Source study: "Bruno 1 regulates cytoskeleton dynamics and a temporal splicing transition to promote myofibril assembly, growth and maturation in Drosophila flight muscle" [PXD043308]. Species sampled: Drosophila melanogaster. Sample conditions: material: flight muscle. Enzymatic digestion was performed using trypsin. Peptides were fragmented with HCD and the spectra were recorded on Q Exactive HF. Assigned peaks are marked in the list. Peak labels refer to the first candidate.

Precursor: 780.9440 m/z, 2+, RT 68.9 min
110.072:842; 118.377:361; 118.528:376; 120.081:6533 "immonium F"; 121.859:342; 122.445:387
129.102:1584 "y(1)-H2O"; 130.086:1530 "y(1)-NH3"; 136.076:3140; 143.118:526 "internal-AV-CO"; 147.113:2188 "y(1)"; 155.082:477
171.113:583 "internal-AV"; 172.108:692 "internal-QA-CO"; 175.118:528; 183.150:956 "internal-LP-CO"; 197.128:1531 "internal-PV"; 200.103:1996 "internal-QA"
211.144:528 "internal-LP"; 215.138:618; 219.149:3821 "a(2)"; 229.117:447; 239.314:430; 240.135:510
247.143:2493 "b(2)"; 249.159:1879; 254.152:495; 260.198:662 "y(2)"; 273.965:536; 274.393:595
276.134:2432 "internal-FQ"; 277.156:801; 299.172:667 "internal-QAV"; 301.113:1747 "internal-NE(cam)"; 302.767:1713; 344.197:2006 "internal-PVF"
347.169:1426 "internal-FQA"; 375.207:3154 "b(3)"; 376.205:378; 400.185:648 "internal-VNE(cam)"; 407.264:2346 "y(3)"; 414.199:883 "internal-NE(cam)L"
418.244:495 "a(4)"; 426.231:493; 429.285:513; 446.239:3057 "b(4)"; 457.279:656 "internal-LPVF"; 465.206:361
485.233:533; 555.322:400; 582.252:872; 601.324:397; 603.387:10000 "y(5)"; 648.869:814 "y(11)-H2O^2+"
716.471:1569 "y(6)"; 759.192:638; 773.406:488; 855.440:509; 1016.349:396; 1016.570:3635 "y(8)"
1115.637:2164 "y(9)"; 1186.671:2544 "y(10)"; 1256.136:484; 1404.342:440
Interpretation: VFQAVNE(cam)LPVFLK, probability 0.75
Precursor neutral mass: 1559.873 Da